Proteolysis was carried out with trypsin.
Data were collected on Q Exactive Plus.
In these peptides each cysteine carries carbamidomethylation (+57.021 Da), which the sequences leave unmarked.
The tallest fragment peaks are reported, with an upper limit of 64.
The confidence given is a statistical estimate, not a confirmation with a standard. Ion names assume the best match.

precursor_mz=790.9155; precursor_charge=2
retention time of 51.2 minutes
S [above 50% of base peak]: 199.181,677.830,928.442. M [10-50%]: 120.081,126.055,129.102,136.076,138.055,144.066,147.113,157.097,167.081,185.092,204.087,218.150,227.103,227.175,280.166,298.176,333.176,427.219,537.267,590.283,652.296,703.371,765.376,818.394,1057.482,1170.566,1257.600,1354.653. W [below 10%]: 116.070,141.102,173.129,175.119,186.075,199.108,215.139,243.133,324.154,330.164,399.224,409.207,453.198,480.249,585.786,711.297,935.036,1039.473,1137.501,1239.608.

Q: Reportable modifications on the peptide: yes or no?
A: No, none.

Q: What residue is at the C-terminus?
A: Lysine (K)

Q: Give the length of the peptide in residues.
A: Its length is 14 residues.

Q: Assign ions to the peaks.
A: 120.081 is Imm-F | 129.102 is y1-18 | 136.076 is Imm-Y | 147.113 is y1 | 157.097 is int PS-28 | 167.081 is int PS-18 | 185.092 is int PS | 199.181 is a2 | 215.139 is int LE-28 | 218.150 is y2 | 227.175 is b2 | 243.133 is int LE | 280.166 is int LPS-18 | 298.176 is int LPS | 330.164 is int SLE | 333.176 is y3 | 427.219 is int PSLE | 480.249 is y4 | 537.267 is y5 | 585.786 is y10^2 | 590.283 is int PSLEY | 652.296 is y6 | 677.830 is y12^2 | 703.371 is int PSLEYL | 765.376 is y7 | 928.442 is y8 | 1039.473 is y9-18 | 1057.482 is y9 | 1170.566 is y10 | 1257.600 is y11 | 1354.653 is y12

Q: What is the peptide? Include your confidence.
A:
1) LLPSLEYLDGFDAK (99%)

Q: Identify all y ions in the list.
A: y1, y2, y3, y4, y5, y6, y7, y8, y9, y10, y11 and y12.

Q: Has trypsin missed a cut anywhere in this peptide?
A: Missed cleavages: none.

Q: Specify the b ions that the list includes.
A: b2.